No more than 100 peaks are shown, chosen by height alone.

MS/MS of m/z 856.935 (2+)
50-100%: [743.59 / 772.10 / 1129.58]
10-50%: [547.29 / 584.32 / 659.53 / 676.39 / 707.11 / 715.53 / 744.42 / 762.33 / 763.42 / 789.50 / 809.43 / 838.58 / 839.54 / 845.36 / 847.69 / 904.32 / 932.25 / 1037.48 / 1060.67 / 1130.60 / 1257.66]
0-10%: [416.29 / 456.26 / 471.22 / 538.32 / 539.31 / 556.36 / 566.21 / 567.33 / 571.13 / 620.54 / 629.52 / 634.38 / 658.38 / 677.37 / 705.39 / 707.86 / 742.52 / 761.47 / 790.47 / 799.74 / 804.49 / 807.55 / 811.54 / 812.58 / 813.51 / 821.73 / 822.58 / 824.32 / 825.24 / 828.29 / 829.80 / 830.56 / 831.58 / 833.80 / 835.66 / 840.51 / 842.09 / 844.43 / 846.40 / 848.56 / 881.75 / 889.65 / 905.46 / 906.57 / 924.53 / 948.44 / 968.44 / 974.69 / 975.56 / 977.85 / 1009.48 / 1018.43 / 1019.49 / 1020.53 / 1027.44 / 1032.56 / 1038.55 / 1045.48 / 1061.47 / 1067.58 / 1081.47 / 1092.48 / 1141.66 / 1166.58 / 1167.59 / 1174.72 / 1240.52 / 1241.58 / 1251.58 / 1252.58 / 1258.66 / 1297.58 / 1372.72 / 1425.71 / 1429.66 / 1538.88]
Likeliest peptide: VAIGDQPQDIEMQIR
Certainty: 99%
Other possibilities: none
Mods: none
Monoisotopic mass: 1711.8563 Da
Explained intensity: 42%
Backbone bonds with an ion: 14 of 14
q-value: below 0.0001
Measured neutral mass: 1711.855 Da
Assignments: y3 at 416.29, y4 at 547.29, y5 at 676.39, y6 at 789.50, y8 at 1032.56, y9 at 1129.58, y10 at 1257.66, y11 at 1372.72, y12 at 1429.66, y12++ at 715.53, y13++ at 772.10, y14++ at 807.55, b5 at 456.26, b6 at 584.32, b8 at 809.43, b9 at 924.53, b10 at 1037.48, b11 at 1166.58, b12 at 1297.58, b13 at 1425.71, b14 at 1538.88, y5-H2O at 658.38, b6-H2O at 566.21, a6 at 556.36, y5 isotope at 677.37, y6 isotope at 790.47, b10 isotope at 1038.55, y9 isotope at 1130.60, b11 isotope at 1167.59, y10 isotope at 1258.66

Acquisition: Sample from Magallana gigas. Recorded for this sample: material: gill mitochondria; extract: phosphoprotein-enriched mitochondrial proteins. Peptides were generated by digestion with trypsin. Fragment masses are of low resolution, good to about 0.5 m/z.